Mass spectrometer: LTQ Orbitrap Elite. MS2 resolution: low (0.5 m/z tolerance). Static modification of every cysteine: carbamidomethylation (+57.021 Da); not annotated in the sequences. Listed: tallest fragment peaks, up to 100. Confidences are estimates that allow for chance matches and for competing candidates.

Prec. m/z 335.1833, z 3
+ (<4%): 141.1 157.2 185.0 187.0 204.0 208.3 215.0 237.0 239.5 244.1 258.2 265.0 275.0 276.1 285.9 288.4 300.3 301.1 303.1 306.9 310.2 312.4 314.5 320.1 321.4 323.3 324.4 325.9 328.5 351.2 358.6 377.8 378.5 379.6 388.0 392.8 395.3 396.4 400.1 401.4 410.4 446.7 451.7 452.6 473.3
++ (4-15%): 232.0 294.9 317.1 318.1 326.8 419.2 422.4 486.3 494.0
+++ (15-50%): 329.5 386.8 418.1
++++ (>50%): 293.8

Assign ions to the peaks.
204.0  a2
232.0  b2
293.8  y5++
329.5  precursor-H2O+++
386.8  y7++
418.1  b4
419.2  b4 iso1
422.4  y8++

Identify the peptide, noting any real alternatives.
CAADLGLKR (secure, 99%)